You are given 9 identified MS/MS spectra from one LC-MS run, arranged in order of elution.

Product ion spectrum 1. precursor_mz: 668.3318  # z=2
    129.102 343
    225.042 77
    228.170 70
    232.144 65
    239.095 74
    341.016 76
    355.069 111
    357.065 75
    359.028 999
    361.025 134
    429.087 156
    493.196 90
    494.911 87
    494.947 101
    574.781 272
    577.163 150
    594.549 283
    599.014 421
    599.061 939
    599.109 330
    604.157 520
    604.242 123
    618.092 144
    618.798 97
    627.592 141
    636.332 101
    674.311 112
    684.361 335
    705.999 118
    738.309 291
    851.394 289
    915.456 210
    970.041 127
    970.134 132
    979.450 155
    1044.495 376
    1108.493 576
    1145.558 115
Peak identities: 228.170 [b2]; 618.798 [y10(2+)]; 636.332 [precursor-CH4SO(2+)]; 674.311 [y6-CH4SO]; 738.309 [y6]; 851.394 [y7]; 915.456 [y8-CH4SO]; 979.450 [y8]; 1044.495 [y9-CH4SO]; 1108.493 [y9]
Hits:
* VKEQISDDM[Oxidation]VR (0.99)
Precursor error: -0.7 ppm; Bond coverage: 5 of 10

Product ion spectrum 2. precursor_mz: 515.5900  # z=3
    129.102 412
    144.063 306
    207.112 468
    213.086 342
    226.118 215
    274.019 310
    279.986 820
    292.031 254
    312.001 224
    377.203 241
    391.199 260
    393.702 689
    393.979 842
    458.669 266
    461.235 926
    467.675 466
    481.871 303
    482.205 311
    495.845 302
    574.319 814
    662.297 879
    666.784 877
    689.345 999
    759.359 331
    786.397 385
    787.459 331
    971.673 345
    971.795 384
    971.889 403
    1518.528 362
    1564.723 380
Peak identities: 129.102 [y1-H2O]; 226.118 [b2-NH3]; 393.702 [y7(2+)]; 461.235 [y4]; 574.319 [y5]; 689.345 [y6]; 759.359 [b7]; 786.397 [y7]
Hits:
* NKLSSNDPDLANEK (0.90)
Precursor error: +0.2 ppm; Bond coverage: 4 of 13; Protein: ABC transporter family protein (SS50377_14356, V6LNH0)

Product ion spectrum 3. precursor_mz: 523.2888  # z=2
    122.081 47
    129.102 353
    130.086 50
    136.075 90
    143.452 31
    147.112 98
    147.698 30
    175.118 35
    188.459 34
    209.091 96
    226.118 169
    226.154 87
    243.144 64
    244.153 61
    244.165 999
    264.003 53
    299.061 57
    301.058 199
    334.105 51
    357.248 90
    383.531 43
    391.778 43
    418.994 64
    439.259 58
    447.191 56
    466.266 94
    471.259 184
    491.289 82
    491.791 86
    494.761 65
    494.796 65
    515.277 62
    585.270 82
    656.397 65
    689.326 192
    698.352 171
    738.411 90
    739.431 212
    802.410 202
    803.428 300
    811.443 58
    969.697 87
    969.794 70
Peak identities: 129.102 [y1-H2O]; 130.086 [y1-NH3]; 147.112 [y1]; 226.118 [b2-NH3]; 226.154 [y2-H2O]; 243.144 [b2]; 244.165 [y2]; 334.105 [int M[Oxidation]DA]; 357.248 [y3]; 447.191 [int M[Oxidation]DAI]; 466.266 [y8(2+)]; 491.289 [precursor-CH4SO(2+)]; 491.791 [precursor-CH4SO(2+) iso1]; 656.397 [y6]; 689.326 [b6]; 738.411 [b7-CH4SO]; 739.431 [y7-CH4SO]; 802.410 [b7]; 803.428 [y7]
Hits:
* NKM[Oxidation]DAILPK (0.99)
Precursor error: -0.7 ppm; Bond coverage: 6 of 8

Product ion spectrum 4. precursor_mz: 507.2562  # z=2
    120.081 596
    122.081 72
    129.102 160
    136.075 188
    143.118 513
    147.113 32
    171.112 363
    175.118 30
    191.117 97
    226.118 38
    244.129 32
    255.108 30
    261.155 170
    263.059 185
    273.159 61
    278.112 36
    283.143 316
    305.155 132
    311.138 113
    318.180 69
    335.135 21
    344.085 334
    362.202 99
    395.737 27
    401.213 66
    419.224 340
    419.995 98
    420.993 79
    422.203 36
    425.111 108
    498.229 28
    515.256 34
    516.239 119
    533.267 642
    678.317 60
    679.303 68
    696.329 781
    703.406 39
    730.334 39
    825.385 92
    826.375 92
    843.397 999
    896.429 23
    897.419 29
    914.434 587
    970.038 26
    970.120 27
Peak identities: 120.081 [imm. F]; 129.102 [y1-H2O]; 136.075 [imm. Y]; 143.118 [a2]; 147.113 [y1]; 171.112 [b2]; 244.129 [y2-NH3]; 261.155 [y2]; 278.112 [int YN]; 283.143 [int FY-CO]; 311.138 [int FY]; 318.180 [b3]; 335.135 [int YNG]; 362.202 [y3]; 401.213 [y4-H2O]; 419.224 [y4]; 422.203 [y7(2+)]; 515.256 [y5-H2O]; 516.239 [y5-NH3]; 533.267 [y5]; 678.317 [y6-H2O]; 679.303 [y6-NH3]; 696.329 [y6]; 825.385 [y7-H2O]; 826.375 [y7-NH3]; 843.397 [y7]; 896.429 [y8-H2O]; 914.434 [y8]
Hits:
* VAFYNGTNK (0.99)
Precursor error: +0.1 ppm; Bond coverage: 8 of 8; Protein: Nop domain-containing protein (SS50377_11171, V6LVD8)

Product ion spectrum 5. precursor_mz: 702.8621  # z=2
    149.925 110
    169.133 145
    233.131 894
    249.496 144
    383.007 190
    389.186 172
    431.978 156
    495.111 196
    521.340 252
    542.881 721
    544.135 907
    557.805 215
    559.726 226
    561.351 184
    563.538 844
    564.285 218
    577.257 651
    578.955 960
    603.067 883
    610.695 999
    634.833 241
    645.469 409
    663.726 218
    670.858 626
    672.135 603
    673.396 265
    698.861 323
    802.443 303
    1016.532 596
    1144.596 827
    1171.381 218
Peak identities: 233.131 [a2]; 389.186 [b3]; 564.285 [y9-NH3(2+)]; 670.858 [precursor-CH4SO(2+)]; 673.396 [y5]; 802.443 [y6]; 1016.532 [y8]; 1144.596 [y9]
Hits:
* M[Oxidation]LQDVEEQLRK (0.90)
Precursor error: +1.3 ppm; Bond coverage: 4 of 10; Protein: 26S protease regulatory subunit S10B (SS50377_17713, V6LE00)

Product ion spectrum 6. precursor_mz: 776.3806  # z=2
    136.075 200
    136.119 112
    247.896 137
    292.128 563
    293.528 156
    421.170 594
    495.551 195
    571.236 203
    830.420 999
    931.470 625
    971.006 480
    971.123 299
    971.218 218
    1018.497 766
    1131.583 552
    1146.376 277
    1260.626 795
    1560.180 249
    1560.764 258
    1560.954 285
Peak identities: 136.075 [imm. Y]; 292.128 [b2]; 421.170 [b3]; 571.236 [int PSEEQ]; 830.420 [y7]; 931.470 [y8]; 1018.497 [y9]; 1131.583 [y10]; 1260.626 [y11]
Hits:
* YQELSTPSEEQIK (0.90)
Precursor error: +0.1 ppm; Bond coverage: 5 of 12; Protein: UTP--glucose-1-phosphate uridylyltransferase (SS50377_17301, V6LEP8)

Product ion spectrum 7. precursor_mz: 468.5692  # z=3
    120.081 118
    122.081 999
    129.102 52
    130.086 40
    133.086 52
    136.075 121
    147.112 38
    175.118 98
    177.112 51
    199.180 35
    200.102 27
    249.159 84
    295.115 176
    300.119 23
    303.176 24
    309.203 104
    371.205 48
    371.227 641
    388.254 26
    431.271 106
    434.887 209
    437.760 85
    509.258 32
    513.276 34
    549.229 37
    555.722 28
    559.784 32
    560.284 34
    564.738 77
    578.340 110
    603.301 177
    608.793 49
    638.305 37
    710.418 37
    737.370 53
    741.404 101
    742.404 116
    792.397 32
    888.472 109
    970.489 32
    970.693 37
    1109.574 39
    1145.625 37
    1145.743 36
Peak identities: 120.081 [imm. F]; 136.075 [imm. Y]; 175.118 [y1]; 303.176 [y2]; 371.205 [y5(2+)]; 431.271 [y3]; 434.887 [y10(3+)]; 509.258 [y7(2+)]; 559.784 [y8(2+)]; 560.284 [y8(2+) iso1]; 578.340 [y4]; 603.301 [y9(2+)]; 741.404 [y5]; 888.472 [y6]
Hits:
* TPSTEFYFKQR (0.99)
Precursor error: -1.7 ppm; Bond coverage: 10 of 10; Protein: Serine carboxypeptidase (SS50377_15133, V6LL70)

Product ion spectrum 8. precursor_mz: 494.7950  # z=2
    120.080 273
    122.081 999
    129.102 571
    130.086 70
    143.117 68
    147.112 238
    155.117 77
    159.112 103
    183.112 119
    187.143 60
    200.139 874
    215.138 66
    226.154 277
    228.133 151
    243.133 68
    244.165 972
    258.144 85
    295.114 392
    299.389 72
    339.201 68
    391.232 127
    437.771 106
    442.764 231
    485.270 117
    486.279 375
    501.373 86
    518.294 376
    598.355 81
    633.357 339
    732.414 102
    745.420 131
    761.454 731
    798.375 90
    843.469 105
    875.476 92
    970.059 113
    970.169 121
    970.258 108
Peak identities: 120.080 [imm. F]; 129.102 [y1-H2O]; 130.086 [y1-NH3]; 147.112 [y1]; 200.139 [a2]; 215.138 [int EI-CO]; 226.154 [y2-H2O]; 228.133 [b2]; 243.133 [int EI]; 244.165 [y2]; 258.144 [int KE]; 339.201 [b3-NH3]; 391.232 [y3]; 437.771 [y7(2+)]; 485.270 [b4]; 486.279 [precursor-NH3(2+)]; 518.294 [int KEIF]; 598.355 [b5]; 633.357 [y5]; 745.420 [b6]; 761.454 [y6]
Hits:
* NLKEIFPK (0.99)
Precursor error: +0.1 ppm; Bond coverage: 7 of 7; Protein: Mitogen-activated protein kinase (SS50377_11117, V6LV44)

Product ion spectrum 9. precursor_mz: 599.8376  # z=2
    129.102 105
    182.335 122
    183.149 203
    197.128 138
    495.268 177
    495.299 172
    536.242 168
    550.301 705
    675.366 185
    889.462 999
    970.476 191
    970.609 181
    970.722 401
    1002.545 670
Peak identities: 129.102 [y1-H2O]; 197.128 [b2]; 550.301 [y10(2+)]; 675.366 [y6]; 889.462 [y8]; 1002.545 [y9]
Hits:
* VPIVDNSVIDK (0.90)
Precursor error: +0.1 ppm; Bond coverage: 4 of 10; Protein: Ribosomal protein L7 (SS50377_17199, V6LF62)

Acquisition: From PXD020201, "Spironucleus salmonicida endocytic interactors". Sampled organism(s): Spironucleus salmonicida. The study looks at the endocytic system of Giardia lamblia and related metamonads, including clathrin heavy chain (CHC) and light chain across lineages. For Spironucleus salmonicida, HA-tagged CHC interactors were identified by native (non-cross-linked) co-immunoprecipitation, with co-IPs from non-transgenic wild-type parasites as controls. Sample conditions: extract: native anti-HA co-immunoprecipitation eluate. Digestion: trypsin. The data come from Orbitrap Fusion Lumos.